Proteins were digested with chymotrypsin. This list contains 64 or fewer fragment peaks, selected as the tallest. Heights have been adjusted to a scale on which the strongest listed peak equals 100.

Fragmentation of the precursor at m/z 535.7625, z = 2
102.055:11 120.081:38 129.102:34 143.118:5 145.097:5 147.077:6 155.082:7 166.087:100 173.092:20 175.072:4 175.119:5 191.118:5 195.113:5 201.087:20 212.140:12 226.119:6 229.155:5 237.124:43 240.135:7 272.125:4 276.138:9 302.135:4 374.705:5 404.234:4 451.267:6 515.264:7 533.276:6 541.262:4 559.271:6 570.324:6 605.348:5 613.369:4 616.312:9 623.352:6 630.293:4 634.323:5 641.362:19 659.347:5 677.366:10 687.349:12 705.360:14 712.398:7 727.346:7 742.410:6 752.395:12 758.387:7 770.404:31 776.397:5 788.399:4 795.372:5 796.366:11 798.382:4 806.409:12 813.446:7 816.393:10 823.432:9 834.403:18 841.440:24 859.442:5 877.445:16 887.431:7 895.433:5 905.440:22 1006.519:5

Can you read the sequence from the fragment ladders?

The precursor at m/z 535.7625 with charge 2+ has a neutral mass of 1069.510 Da.

From the N-terminus, the b series, with one proton (1.007) as its origin:
b2 276.138: +275.131 = possibly F + Q, or K + M(+15.99) (order not shown)
b3 404.234: +128.096 = K
b4 533.276: +129.042 = E
b5 634.323: +101.047 = T
b6 705.360: +71.037 = A
b7 834.403: +129.043 = E
b8 905.440: +71.037 = A
Going from the last b ion to the whole peptide (MH+ minus water): 147.07 = F

What the steps support is (275.131 Da)KETAEAF; they leave the rest open.

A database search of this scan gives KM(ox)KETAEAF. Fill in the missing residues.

KM(ox) accounts for the 275.131 gap (calc. 275.130).
The whole peptide comes to 1069.511 Da, against 1069.510 measured.

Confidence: secure
Identified fragments:
y1 166.087
y2 237.124
imm(F) 120.081
b7-CH4SO 770.404
b8-CH4SO 841.440
b8 905.440
int TA 173.092
int AE 201.087
b6-CH4SO 641.362
b7 834.403
a8 877.445
b6 705.360
a7 806.409
b6-H2O 687.349
b2-CH4SO 212.140
imm(E) 102.055
a6 677.366
b7-H2O 816.393
b5-H2O 616.312
b2 276.138
b4-H2O 515.264
b8-H2O 887.431
int TA-H2O 155.082
b5-CH4SO 570.324
b4 533.276
int TA-CO 145.097
b5 634.323
int AEA 272.125
b3 404.234
int ETA 302.135